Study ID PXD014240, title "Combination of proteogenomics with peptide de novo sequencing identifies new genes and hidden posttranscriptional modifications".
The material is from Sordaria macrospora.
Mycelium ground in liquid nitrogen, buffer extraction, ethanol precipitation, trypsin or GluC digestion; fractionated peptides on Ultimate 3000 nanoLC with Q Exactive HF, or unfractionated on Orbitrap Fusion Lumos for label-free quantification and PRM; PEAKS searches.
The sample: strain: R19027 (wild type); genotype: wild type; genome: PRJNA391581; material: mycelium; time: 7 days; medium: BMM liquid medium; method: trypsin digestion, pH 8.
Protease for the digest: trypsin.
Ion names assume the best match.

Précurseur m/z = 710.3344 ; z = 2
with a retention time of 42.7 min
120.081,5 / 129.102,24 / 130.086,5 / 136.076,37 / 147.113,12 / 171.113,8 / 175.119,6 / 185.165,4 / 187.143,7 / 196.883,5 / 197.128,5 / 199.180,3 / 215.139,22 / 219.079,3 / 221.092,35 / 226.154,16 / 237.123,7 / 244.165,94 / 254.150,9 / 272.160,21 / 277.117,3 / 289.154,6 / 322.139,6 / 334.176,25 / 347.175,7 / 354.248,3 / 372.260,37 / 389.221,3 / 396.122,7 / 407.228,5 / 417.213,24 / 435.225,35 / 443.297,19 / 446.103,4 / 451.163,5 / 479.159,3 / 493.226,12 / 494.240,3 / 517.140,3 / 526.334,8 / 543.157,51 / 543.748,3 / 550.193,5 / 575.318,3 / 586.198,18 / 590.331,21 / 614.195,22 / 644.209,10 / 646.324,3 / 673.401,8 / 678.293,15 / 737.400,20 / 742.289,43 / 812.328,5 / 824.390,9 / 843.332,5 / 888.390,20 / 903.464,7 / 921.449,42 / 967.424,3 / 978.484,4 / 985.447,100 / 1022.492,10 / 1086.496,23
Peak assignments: 147.113 [y1 +K], 244.165 [y2 +P], 372.260 [y3 +K], 443.297 [y4 +A], 590.331 [y5 +M(ox)], 737.400 [y6 +F], 888.390 [y7 +C(triox)], 985.447 [y8 +P], 493.226 [y8++], 1086.496 [y9 +T], 543.748 [y9++], 221.092 [b2 +YG], 334.176 [b3 +I], 435.225 [b4 +T], 129.102 [y1-H2O], 130.086 [y1-NH3], 226.154 [y2-H2O], 354.248 [y3-H2O], 526.334 [y5-CH4SO], 673.401 [y6-CH4SO], 921.449 [y8-CH4SO], 1022.492 [y9-CH4SO], 417.213 [b4-H2O], 812.328 [b7-H2O], 407.228 [a4], 171.113 [int(GI)], 187.143 [int(IT-CO)], 197.128 [int(IT-H2O)], 215.139 [int(IT)], 219.079 [int(M(ox)A)], 254.150 [int(GIT-H2O)], 272.160 [int(GIT)], 347.175 [int(M(ox)AK)], 396.122 [int(PC(triox)F)], 446.103 [int(C(triox)FM(ox))], 494.240 [int(FM(ox)AK)], 517.140 [int(C(triox)FM(ox)A)], 543.157 [int(PC(triox)FM(ox))], 614.195 [int(PC(triox)FM(ox)A)], 742.289 [int(PC(triox)FM(ox)AK)], 120.081 [imm(F)], 136.076 [imm(Y)]
Likeliest peptide: YGITPC(triox)FM(ox)AKPK (90%)
PTMs: trioxidation on C6 and oxidation on M8; Monoisotopic mass: 1418.6574 Da; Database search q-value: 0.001; Precursor neutral mass: 1418.654 Da; Stretches of unproven order: Y1-G2